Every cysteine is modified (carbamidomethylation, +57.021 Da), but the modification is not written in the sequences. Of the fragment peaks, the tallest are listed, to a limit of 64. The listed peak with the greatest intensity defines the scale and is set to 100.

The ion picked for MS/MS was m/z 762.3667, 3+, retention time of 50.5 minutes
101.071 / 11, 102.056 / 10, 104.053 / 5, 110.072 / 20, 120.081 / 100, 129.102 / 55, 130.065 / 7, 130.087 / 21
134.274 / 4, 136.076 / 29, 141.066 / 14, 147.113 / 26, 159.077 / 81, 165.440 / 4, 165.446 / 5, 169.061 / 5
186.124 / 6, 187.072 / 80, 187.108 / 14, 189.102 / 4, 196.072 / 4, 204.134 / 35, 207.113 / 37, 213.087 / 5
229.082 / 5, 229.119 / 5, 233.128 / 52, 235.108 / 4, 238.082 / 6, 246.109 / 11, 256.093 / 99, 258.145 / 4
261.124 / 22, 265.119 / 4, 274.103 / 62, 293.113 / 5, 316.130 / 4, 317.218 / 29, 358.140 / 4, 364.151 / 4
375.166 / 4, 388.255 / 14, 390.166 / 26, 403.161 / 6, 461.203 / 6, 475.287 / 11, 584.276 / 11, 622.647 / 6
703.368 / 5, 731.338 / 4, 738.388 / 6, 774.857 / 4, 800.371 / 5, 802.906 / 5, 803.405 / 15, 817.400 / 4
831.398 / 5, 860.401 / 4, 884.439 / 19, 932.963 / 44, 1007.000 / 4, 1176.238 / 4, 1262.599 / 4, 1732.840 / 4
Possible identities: {"DASFPYEAVERCKQESALGK": 0.99}
Modifications: only the fixed ones
Formula: C98H153N27O34S
Monoisotopic mass: 2284.0794 Da
Bond coverage: 11 of 19
Measured neutral mass: 2284.078 Da
Assigned peaks: 101.071: imm(Q) | 102.056: imm(E) | 120.081: imm(F) | 129.102: y1-H2O | 130.087: y1-NH3 | 136.076: imm(Y) | 147.113: y1 | 159.077: a2 | 169.061: b2-H2O | 186.124: y2-H2O | 187.072: b2 | 187.108: y2-NH3 | 204.134: y2 | 207.113: internal-SF-CO | 229.119: internal-VE | 233.128: internal-PY-CO | 235.108: internal-SF | 246.109: a3 | 256.093: b3-H2O | 261.124: internal-PY | 265.119: internal-YE-CO | 274.103: b3 | 293.113: internal-YE | 317.218: y3 | 364.151: internal-YEA | 388.255: y4 | 390.166: internal-PYE | 403.161: b4-H2O | 461.203: internal-PYEA | 475.287: y5 | 738.388: y13++ | 802.906: y14++ | 884.439: y15++ | 932.963: y16++

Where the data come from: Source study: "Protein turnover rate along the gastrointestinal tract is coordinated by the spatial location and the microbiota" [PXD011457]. Sample: Mus musculus. Conditions of this sample: fraction: SAX fraction pH 3. enzyme=trypsin. Note that fragmentation was by HCD.